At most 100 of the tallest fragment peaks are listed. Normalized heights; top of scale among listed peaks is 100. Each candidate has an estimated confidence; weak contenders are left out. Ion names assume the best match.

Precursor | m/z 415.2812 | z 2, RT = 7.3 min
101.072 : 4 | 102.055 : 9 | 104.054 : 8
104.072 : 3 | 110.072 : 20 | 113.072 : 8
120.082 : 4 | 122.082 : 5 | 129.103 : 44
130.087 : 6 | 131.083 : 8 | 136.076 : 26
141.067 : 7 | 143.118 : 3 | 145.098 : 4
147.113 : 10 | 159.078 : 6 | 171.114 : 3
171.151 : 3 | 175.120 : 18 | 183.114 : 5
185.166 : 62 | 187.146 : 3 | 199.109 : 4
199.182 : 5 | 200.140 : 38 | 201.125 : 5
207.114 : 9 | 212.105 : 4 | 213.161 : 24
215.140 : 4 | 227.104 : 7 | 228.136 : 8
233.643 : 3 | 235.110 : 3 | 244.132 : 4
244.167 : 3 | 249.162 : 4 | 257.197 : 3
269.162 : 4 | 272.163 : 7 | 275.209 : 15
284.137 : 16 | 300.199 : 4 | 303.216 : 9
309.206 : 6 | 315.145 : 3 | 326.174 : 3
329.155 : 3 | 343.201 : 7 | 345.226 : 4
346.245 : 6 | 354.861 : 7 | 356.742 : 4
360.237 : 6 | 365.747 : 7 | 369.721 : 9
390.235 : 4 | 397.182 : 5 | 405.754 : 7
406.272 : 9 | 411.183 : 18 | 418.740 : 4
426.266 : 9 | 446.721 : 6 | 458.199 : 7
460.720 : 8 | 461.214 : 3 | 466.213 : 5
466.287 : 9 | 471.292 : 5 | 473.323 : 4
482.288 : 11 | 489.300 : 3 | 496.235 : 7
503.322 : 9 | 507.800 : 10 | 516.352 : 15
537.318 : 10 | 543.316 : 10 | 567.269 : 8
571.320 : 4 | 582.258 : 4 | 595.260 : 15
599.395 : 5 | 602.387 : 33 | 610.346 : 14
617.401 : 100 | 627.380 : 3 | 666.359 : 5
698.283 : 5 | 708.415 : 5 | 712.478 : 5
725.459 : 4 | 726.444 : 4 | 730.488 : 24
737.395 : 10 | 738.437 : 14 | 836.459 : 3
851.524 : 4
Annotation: y6+ 617.401, a2+ 185.166, y1-H2O+ 129.103, y7+ 730.488, b2+ 213.161, y5+ 516.352, y2+ 275.209, y1+ 147.113, prec-H2O++ 406.272, internal-TGLA 343.201, y7++ 365.747, internal-LTG 272.163, y1-NH3+ 130.087, y6++ 309.206, y3+ 346.245, y7-H2O+ 712.478, y6-H2O+ 599.395, y6-H2O++ 300.199, y7-H2O++ 356.742, y2-H2O+ 257.197
First choice: VLTGLAKK
Estimated confidence: secure, 99%
Could also be: nothing close
Molecular formula: C38H72N10O10 | Monoisotopic mass: 828.5433 Da | Mass error: +5.5 ppm | Intensity explained: 38% | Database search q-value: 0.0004 | Source protein: Malonyl CoA-acyl carrier protein transacylase (DEACI_0863, A0A8S0W501) | Position in protein: 278-285 | Protein's organism: Acididesulfobacillus acetoxydans | Measured neutral mass: 828.548 Da | Order not shown by the fragments: G4-L5
Another precursor seems to contribute: GTAYIKQHGIR (3+, m/z 415.24): b2+ 159.078, y1+ 175.120, y3+ 345.226, y4+ 482.288, y5+ 610.346, y6+ 738.437, y7+ 851.524

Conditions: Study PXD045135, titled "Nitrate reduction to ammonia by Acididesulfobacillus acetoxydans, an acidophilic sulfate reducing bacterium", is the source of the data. Taxonomy: Acididesulfobacillus acetoxydans. The sample: strain: DSM 29876; material: cells; medium: anoxic basal medium with glycerol and yeast extract; time: mid-exponential phase; treatment: nitrate as electron acceptor (20 mM nitrate). The peptides result from digestion with trypsin. Acquired on Orbitrap Exploris 480 with HCD.